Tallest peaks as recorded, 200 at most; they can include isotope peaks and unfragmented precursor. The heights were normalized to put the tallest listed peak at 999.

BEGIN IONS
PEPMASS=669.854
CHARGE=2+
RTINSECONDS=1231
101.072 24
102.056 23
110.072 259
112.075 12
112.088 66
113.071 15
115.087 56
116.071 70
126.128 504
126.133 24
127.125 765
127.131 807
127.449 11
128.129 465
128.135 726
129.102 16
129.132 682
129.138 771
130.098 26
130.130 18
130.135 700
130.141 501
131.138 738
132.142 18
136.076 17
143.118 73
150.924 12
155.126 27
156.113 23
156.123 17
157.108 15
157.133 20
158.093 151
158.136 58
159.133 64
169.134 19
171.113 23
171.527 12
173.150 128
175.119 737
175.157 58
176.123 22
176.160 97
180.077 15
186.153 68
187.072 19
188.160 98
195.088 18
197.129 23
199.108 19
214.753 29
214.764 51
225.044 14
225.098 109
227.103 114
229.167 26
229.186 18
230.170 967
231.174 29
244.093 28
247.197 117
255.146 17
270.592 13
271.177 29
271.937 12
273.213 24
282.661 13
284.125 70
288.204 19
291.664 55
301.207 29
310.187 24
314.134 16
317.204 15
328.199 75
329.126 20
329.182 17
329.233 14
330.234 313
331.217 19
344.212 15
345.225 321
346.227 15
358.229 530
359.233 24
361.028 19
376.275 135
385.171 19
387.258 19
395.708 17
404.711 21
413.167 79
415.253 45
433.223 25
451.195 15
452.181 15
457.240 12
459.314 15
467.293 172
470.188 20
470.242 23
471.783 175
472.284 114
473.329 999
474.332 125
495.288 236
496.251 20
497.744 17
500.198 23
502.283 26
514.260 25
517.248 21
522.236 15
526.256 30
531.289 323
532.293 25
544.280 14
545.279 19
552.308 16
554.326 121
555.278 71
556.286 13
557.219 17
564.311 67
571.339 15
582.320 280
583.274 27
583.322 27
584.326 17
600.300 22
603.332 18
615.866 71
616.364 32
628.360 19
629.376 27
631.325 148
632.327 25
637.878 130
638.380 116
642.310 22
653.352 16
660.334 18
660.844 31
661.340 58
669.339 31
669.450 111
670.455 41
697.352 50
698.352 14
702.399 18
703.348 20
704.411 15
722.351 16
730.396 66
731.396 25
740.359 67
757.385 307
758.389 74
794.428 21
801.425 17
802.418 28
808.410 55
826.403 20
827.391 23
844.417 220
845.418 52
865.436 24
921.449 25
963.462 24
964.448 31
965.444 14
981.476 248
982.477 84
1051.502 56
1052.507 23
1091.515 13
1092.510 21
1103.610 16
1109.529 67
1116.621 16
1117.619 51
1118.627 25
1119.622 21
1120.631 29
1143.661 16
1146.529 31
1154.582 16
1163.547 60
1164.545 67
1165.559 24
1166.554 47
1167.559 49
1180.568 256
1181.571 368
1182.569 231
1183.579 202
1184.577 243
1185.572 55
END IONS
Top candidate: [TMT6plex]-QHSPEGEGLR
Certainty: firm
Theoretical neutral mass: 1337.6891 Da | Intensity explained: 68% | Cleavages seen: 9 of 9 | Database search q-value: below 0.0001 | Taxon: Mus musculus | Precursor neutral mass: 1337.693 Da | Residues the ladder does not order: none
Ion assignments:
y1+: 175.119
y2+: 288.204
y3+: 345.225
y5+: 531.289
y6+: 660.334
y7+: 757.385
y8+: 844.417
y9+: 981.476
b1+: 358.229
b2+: 495.288
b3+: 582.320
b5+: 808.410
b5++: 404.711
b6+: 865.436
b6++: 433.223
b7++: 497.744
b8+: 1051.502
b8++: 526.256
y1-H2O+: 157.108
y1-NH3+: 158.093
y2-NH3+: 271.177
y3-NH3+: 328.199
y4-NH3+: 457.240
y5-NH3+: 514.260
y7-NH3+: 740.359
y8-H2O+: 826.403
y8-NH3+: 827.391
y9-H2O+: 963.462
y9-NH3+: 964.448
b3-H2O+: 564.311
b5-H2O++: 395.708
b8-H2O++: 517.248
a1+: 330.234
a2+: 467.293
a3+: 554.326
precursor-H2O++: 660.844
precursor-NH3++: 661.340
internal GL-CO: 143.118
internal GL: 171.113
internal EG: 187.072
internal PE-CO: 199.108
internal HS: 225.098
internal PE: 227.103
internal GEG: 244.093
internal PEG: 284.125
internal SPE: 314.134
internal PEGE: 413.167
internal HSPE: 451.195
internal PEGEG: 470.188
internal PEGEGL: 583.274
imm. Q: 101.072
imm. E: 102.056
imm. H: 110.072
imm. R-NH3: 112.088
tag ion: 230.170
reporter: 126.128
reporter: 126.133
reporter: 127.125
reporter: 127.131
reporter: 128.129
reporter: 128.135
reporter: 129.132
reporter: 129.138
reporter: 130.130
reporter: 130.135
reporter: 130.141
reporter: 131.138
reporter iso1: 132.142
y1+ iso1: 176.123
tag ion iso1: 231.174
y3+ iso1: 346.227
b1+ iso1: 359.233
y5+ iso1: 532.293
b3+ iso1: 583.322
b3+ iso2: 584.326
y7+ iso1: 758.389
y8+ iso1: 845.418
y9-NH3+ iso1: 965.444
y9+ iso1: 982.477
b8+ iso1: 1052.507

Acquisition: The specimen is from Mus musculus. Peptides were produced with trypsin as the protease. The instrument in this experiment was Q Exactive HF.